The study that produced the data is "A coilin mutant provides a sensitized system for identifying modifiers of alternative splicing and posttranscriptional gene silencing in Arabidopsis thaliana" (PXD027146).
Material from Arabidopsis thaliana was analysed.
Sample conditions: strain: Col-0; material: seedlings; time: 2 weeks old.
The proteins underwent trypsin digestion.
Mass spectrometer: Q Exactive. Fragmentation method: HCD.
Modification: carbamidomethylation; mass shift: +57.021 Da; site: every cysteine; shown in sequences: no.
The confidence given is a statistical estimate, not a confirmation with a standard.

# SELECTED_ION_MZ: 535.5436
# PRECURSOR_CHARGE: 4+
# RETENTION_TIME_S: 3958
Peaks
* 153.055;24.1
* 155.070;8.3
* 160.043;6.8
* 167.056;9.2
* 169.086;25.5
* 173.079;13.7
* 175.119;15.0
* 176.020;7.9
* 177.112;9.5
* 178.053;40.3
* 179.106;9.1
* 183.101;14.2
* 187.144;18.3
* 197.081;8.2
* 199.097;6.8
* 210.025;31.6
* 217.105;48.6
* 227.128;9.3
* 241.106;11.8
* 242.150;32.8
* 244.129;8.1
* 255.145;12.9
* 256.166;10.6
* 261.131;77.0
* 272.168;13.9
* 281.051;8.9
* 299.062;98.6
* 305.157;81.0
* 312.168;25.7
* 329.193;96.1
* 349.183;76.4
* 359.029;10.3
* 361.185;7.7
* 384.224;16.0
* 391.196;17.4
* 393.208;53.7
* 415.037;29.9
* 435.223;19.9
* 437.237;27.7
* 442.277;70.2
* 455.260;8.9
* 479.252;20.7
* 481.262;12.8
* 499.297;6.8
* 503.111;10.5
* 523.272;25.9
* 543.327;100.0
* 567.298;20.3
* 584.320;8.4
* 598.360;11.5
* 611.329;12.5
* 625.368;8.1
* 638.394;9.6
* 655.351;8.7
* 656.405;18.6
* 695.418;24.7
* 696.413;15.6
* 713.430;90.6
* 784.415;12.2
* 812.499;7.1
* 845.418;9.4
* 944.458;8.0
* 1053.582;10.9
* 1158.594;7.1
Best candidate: AALQAGIDKLADCVGLTLGPR (prob. 0.99)
Mods: only the fixed ones; Elemental formula: C92H159N27O29S; Cleavages seen: 14 of 20; Order taken from the database: A1-L3, G6-I7, D8-L10, A11-D12
Matched peaks: {"175.119": "y1", "242.150": "AGI internal", "255.145": "y2-NH3", "256.166": "b3", "272.168": "y2", "312.168": "y3-NH3", "329.193": "y3", "384.224": "b4", "442.277": "y4", "455.260": "b5", "543.327": "y5", "584.320": "b12²⁺", "625.368": "b7", "638.394": "y6-H2O", "656.405": "y6", "695.418": "y7-H2O", "696.413": "y7-NH3", "713.430": "y7", "812.499": "y8", "1158.594": "y11"}